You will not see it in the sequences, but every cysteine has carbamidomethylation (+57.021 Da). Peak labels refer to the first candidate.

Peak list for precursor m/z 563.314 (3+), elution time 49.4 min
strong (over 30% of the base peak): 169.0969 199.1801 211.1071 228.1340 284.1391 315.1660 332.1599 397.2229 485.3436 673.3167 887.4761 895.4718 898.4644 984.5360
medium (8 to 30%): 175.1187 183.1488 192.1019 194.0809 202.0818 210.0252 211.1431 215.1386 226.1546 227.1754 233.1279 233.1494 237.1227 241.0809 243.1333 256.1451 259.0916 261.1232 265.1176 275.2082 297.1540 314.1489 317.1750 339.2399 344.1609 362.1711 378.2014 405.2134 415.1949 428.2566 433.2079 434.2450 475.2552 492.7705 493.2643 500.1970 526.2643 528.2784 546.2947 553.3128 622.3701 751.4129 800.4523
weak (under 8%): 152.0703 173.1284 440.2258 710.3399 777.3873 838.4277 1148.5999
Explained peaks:
y2: 275.2082
y4: 485.3436
y7: 800.4523
y8: 887.4761
y9: 984.5360
y9^2+: 492.7705
b2: 227.1754
a2: 199.1801
ID: LINSLYPSGEEPIKK - 99%
Calculated monoisotopic mass: 1686.9192 Da | Share of listed intensity explained: 19% | Backbone bonds with an ion: 6 of 14

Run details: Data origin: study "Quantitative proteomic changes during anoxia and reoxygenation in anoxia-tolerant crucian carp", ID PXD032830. Tissue lysis, acetone precipitation, reduction and alkylation, trypsin digestion, ZipTip C18 cleanup; nano-LC on a 50 cm PepMap C18 column with a Q Exactive, data-dependent top-10 HCD, label-free quantification. The enzyme used for digestion was trypsin. The instrument was Q Exactive.